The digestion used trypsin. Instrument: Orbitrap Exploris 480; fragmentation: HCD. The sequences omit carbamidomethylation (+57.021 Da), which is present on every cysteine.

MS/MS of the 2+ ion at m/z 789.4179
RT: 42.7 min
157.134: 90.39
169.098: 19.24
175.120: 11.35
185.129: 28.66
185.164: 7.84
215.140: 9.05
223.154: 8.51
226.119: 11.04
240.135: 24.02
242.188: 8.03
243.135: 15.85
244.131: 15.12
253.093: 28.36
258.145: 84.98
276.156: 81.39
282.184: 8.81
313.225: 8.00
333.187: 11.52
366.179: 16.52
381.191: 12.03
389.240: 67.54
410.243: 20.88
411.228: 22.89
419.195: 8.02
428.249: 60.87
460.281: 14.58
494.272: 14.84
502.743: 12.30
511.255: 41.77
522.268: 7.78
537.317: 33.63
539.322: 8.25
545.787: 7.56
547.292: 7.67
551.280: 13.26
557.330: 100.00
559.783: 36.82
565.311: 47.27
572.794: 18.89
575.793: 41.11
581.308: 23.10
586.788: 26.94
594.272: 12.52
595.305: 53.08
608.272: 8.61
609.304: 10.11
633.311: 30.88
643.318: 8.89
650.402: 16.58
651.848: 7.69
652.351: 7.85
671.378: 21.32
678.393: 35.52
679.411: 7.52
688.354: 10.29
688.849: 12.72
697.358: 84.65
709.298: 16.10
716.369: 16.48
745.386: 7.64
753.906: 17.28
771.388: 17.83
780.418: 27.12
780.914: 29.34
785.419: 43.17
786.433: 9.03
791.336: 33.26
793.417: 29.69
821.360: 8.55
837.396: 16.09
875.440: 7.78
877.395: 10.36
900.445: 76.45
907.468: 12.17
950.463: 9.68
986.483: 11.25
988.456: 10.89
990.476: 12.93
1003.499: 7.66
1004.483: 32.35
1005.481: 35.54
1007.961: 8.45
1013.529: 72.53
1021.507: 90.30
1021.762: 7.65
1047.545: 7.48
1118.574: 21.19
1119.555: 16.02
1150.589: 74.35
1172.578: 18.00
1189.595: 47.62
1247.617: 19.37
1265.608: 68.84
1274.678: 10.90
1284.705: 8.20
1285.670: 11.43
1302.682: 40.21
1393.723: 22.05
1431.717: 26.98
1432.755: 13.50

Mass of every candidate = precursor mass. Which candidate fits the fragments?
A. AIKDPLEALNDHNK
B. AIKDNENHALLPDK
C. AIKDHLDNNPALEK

Answer: C
Matching b and y ions: 12 for A, 12 for B and 32 for C.

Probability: 0.99
Ion assignments:
* 276.16 = y2
* 389.24 = y3
* 460.28 = y4
* 557.33 = y5
* 671.38 = y6
* 785.42 = y7
* 900.45 = y8
* 1013.53 = y9
* 1150.59 = y10
* 575.79 = y10++
* 1265.61 = y11
* 633.31 = y11++
* 1393.72 = y12
* 697.36 = y12++
* 753.91 = y13++
* 185.13 = b2
* 313.23 = b3
* 428.25 = b4
* 565.31 = b5
* 678.39 = b6
* 793.42 = b7
* 907.47 = b8
* 1021.51 = b9
* 511.26 = b9++
* 1118.57 = b10
* 559.78 = b10++
* 1189.60 = b11
* 595.31 = b11++
* 1302.68 = b12
* 651.85 = b12++
* 1431.72 = b13
* 716.37 = b13++
* 258.15 = y2-H2O
* 539.32 = y5-H2O
* 1247.62 = y11-H2O
* 688.35 = y12-H2O++
* 688.85 = y12-NH3++
* 745.39 = y13-NH3++
* 410.24 = b4-H2O
* 411.23 = b4-NH3
* 547.29 = b5-H2O
* 1003.50 = b9-H2O
* 1004.48 = b9-NH3
* 502.74 = b9-NH3++
* 551.28 = b10-NH3++
* 1172.58 = b11-NH3
* 586.79 = b11-NH3++
* 1285.67 = b12-NH3
* 157.13 = a2
* 537.32 = a5
* 650.40 = a6
* 780.42 = precursor-H2O++
* 780.91 = precursor-NH3++
* 169.10 = int. PA
* 215.14 = int. LE-CO
* 242.19 = int. IK
* 243.14 = int. LE
* 244.13 = int. KD
* 253.09 = int. DH
* 282.18 = int. PAL
* 366.18 = int. DHL
* 381.19 = int. KDH
* 494.27 = int. IKDH
* 652.35 = b12++ isotope
* 1005.48 = b9-NH3 isotope